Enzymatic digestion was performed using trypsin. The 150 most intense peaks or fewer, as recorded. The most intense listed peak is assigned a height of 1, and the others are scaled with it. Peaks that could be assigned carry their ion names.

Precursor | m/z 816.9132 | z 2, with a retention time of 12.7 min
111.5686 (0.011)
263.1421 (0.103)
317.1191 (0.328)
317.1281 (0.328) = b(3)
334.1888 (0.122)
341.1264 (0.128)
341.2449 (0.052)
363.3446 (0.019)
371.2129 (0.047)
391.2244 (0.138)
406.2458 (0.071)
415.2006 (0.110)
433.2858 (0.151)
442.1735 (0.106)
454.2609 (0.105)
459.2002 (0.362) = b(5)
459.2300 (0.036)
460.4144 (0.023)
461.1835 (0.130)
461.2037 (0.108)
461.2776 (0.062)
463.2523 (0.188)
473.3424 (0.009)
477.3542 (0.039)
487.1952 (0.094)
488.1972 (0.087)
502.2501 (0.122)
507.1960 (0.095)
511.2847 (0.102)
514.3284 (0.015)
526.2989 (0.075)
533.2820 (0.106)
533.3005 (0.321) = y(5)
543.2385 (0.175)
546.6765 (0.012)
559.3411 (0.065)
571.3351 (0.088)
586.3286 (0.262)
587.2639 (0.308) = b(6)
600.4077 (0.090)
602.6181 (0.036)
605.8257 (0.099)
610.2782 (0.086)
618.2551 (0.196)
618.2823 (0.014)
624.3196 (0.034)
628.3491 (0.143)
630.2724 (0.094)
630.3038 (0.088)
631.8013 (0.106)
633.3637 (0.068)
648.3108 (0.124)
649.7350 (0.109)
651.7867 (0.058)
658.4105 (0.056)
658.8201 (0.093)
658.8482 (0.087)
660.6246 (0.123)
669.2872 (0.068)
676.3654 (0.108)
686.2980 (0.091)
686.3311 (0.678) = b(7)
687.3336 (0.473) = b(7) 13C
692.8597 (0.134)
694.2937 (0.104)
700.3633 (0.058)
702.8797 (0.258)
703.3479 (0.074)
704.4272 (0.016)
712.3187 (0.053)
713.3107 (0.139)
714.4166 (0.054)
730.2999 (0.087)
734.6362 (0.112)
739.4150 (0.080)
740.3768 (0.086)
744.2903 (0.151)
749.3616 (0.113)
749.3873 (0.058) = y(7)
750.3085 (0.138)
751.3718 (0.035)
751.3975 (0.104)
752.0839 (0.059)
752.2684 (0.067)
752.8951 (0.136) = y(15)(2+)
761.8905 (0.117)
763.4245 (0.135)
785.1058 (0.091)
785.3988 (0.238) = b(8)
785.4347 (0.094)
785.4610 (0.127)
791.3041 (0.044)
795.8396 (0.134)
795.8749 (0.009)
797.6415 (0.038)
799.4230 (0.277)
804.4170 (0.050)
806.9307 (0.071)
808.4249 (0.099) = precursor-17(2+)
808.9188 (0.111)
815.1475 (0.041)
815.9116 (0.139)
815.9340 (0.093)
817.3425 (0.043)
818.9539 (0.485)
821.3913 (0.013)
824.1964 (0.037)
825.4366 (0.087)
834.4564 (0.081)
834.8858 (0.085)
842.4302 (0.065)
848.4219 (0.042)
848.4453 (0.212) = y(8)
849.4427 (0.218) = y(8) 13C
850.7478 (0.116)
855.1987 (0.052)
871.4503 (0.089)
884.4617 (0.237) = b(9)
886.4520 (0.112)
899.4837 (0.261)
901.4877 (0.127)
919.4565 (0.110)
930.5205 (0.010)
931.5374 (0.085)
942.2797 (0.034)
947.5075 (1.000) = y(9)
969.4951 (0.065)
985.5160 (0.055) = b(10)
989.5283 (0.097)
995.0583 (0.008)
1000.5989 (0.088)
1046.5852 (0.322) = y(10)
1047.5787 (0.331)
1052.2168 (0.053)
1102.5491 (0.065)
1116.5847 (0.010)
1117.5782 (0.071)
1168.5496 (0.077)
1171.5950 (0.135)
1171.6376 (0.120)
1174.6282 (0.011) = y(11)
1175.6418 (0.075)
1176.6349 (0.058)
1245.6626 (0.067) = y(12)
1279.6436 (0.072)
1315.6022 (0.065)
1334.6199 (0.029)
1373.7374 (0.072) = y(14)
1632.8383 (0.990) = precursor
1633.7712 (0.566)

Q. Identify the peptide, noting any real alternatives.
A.
* (+57.02)-AMGAAQVVVTDLSASR, 90%

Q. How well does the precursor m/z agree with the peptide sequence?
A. Expected m/z 816.9223; deviation -11.2 ppm.

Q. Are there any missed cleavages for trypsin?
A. None.

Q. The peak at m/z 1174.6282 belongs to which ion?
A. What appears at m/z 1174.6282 is y(11), namely the last 11 residues (QVVVTDLSASR), charge 1+.

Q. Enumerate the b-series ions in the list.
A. b3, b5, b6, b7, b8, b9 and b10.